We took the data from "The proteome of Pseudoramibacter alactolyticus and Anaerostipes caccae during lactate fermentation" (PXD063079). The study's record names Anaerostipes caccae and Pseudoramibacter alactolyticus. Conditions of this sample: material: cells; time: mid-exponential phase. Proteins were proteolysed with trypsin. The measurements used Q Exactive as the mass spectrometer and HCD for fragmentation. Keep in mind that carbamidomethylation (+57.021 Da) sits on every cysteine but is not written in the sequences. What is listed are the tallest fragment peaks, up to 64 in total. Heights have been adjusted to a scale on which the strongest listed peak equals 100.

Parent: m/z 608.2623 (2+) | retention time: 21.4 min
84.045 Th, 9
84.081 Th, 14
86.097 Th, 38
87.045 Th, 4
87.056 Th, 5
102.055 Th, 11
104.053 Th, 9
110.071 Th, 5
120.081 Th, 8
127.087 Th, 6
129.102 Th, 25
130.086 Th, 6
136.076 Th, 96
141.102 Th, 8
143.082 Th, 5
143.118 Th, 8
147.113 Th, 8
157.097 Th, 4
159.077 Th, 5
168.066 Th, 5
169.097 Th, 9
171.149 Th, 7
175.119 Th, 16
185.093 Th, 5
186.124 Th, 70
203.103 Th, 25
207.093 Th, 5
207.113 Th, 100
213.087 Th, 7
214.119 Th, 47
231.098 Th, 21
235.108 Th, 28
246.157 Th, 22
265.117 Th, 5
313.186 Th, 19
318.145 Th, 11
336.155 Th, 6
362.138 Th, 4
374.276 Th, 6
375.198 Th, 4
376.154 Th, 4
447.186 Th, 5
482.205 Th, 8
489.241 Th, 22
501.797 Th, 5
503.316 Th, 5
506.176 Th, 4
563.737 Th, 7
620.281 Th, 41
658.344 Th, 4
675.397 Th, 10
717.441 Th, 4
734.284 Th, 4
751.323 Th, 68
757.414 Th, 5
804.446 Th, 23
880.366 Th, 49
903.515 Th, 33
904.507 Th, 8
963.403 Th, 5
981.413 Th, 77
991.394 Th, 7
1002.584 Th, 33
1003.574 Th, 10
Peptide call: AYTEMMNEAR
Match confidence: 0.99
Formula: C49H78N14O18S2 | Calculated mass: 1214.5060 Da | Error: +3.3 ppm | Share of listed intensity explained: 58% | Backbone bonds with an ion: 8 of 9 | Source protein: UPF0145 protein ANACAC_00028 (ANACAC_00028, B0M901) | Protein's organism: Anaerostipes caccae | Measured neutral mass: 1214.510 Da | Stretches of unproven order: A1-Y2
Peaks accounted for: imm(E-H2O) at 84.045, imm(N) at 87.056, imm(E) at 102.055, imm(M) at 104.053, imm(Y) at 136.076, y(1) at 175.119, int(TE-CO) at 203.103, a(2) at 207.113, int(TE-H2O) at 213.087, int(TE) at 231.098, b(2) at 235.108, y(2) at 246.157, int(YT) at 265.117, b(3)-H2O at 318.145, b(3) at 336.155, int(TEM) at 362.138, y(3) at 375.198, b(4)-H2O at 447.186, y(8)-H2O^2 at 482.205, y(4) at 489.241, int(EMMN) at 506.176, y(9)-H2O^2 at 563.737, y(5) at 620.281, y(6) at 751.323, y(7) at 880.366, y(8)-H2O at 963.403, y(8) at 981.413
Probably mixed in: NVVVETAEKVK, 2+, precursor 608.35. Ions: y(1) at 147.113, b(2) at 214.119, b(3) at 313.186, y(3) at 374.276, y(4) at 503.316, y(7) at 804.446, y(8) at 903.515, y(9) at 1002.584